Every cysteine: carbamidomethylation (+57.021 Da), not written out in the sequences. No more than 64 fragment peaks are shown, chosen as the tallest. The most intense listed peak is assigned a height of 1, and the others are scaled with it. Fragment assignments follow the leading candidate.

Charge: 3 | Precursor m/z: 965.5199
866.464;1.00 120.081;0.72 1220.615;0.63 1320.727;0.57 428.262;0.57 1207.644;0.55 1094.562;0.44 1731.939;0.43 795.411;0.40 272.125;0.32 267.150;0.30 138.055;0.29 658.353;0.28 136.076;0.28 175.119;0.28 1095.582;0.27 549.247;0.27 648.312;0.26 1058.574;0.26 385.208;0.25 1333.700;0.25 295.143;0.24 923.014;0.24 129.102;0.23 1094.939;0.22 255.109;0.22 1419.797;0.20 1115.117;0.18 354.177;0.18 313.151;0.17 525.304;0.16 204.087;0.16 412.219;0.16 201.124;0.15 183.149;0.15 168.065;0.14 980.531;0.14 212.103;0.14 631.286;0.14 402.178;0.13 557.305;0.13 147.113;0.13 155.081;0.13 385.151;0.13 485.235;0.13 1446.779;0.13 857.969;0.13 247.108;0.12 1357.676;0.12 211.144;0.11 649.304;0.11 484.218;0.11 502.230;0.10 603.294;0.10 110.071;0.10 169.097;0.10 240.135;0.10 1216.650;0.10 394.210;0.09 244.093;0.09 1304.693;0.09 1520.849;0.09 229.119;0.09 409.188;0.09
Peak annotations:
y1 +R 175.119
y4 +PGV 428.262
y5 +E 557.305
y6 +T 658.353
y7 +H 795.411
y10 +EVA 1094.562
y11 +L 1207.644
y12 +I 1320.727
y13 +V 1419.797
y14 +T 1520.849
y16 +PN 1731.939
y17^2+ +L 923.014
y18^2+ +D 980.531
y20^2+ +GV 1058.574
y21^2+ +I 1115.117
b2 +FF 295.143
b3 +N 409.188
y16-NH3^2+ 857.969
b5-H2O 549.247
b6-H2O 648.312
b6-NH3 649.304
b13-NH3 1357.676
a2 267.150
internal PG 155.081
internal LP-CO 183.149
internal TV 201.124
internal LP 211.144
internal PN 212.103
internal DL 229.119
internal GVD 272.125
internal PNT 313.151
internal IGVD 385.208
internal PNTV 412.219
internal PNTVI 525.304
Imm-H 110.071
Imm-F 120.081
Best hit: FFNGTVIGVDLPNTVILEVAHTEPGVR 99%
Formula: C132H208N34O39 | Observed mass: 2893.538 Da | Peptide ends: one end was not made by the enzyme | Order not shown by the fragments: G4-V6, G8-V9, P12-N13, E18-A20, P24-V26

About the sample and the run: Digestion protease: trypsin. Acquired on Orbitrap Exploris 480 with HCD.